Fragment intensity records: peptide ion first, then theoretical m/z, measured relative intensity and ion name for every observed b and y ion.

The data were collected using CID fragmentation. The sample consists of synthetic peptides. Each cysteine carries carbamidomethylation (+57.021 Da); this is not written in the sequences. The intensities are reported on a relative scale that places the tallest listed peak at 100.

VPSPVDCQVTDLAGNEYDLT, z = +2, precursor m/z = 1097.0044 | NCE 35
348.177 : 1 = y3, 381.213 : 1 = b4, 480.282 : 7 = b5, 511.240 : 4 = y4, 595.309 : 5 = b6, 640.282 : 4 = y5, 754.325 : 5 = y6, 755.339 : 4 = b7, 811.347 : 35 = y7, 882.384 : 28 = y8,
883.398 : 19 = b8, 982.466 : 44 = b9, 995.468 : 10 = y9, 1083.514 : 9 = b10, 1110.495 : 3 = y10, 1198.541 : 17 = b11, 1211.543 : 23 = y11, 1310.611 : 5 = y12, 1311.625 : 55 = b12, 1382.662 : 100 = b13,
1438.670 : 2 = y13, 1439.683 : 10 = b14, 1553.726 : 11 = b15, 1598.700 : 1 = y14, 1682.769 : 11 = b16, 1713.727 : 6 = y15, 1845.832 : 4 = b17, 1909.848 : 1 = y17, 1960.859 : 4 = b18

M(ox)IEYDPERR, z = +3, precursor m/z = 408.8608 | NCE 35
166.114 : 4 = y2++, 175.119 : 2 = y1, 261.127 : 7 = b2, 279.161 : 100 = y4++, 331.220 : 2 = y2, 336.675 : 3 = y5++, 390.169 : 5 = b3, 418.206 : 8 = y6++, 460.263 : 1 = y3, 482.728 : 42 = y7++,
539.270 : 6 = y8++, 553.233 : 1 = b4, 557.315 : 1 = y4, 668.260 : 13 = b5, 672.342 : 1 = y5, 894.355 : 1 = b7

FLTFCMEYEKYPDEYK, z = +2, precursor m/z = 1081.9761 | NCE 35
310.176 : 6 = y2, 362.207 : 3 = b3, 439.219 : 14 = y3, 509.276 : 1 = b4, 536.253 : 1 = y8++, 554.246 : 7 = y4, 617.785 : 1 = y9++, 651.298 : 100 = y5, 669.307 : 6 = b5, 675.299 : 1 = b10++,
682.306 : 1 = y10++, 756.831 : 1 = b11++, 800.347 : 3 = b6, 805.357 : 1 = b12++, 814.362 : 69 = y6, 827.842 : 17 = y12++, 862.870 : 1 = b13++, 901.376 : 44 = y13++, 927.392 : 5 = b14++, 929.390 : 9 = b7,
942.457 : 49 = y7, 951.900 : 78 = y14++, 1008.442 : 11 = y15++, 1008.923 : 11 = b15++, 1071.499 : 15 = y8, 1092.453 : 6 = b8, 1221.495 : 18 = b9, 1234.563 : 45 = y9, 1349.590 : 15 = b10, 1363.605 : 28 = y10,
1494.646 : 42 = y11, 1512.654 : 76 = b11, 1609.707 : 2 = b12, 1654.676 : 20 = y12, 1724.734 : 20 = b13, 1801.745 : 6 = y13, 1853.776 : 17 = b14, 1902.792 : 5 = y14

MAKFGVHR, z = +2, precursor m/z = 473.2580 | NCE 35
175.119 : 18 = y1, 203.085 : 3 = b2, 268.138 : 1 = b5++, 308.172 : 1 = y5++, 312.178 : 10 = y2, 331.180 : 11 = b3, 372.219 : 75 = y6++, 386.202 : 2 = b7++, 407.738 : 28 = y7++, 411.246 : 5 = y3,
468.268 : 40 = y4, 478.248 : 10 = b4, 535.270 : 2 = b5, 615.336 : 100 = y5, 634.338 : 7 = b6, 743.431 : 17 = y6, 771.397 : 17 = b7, 814.468 : 9 = y7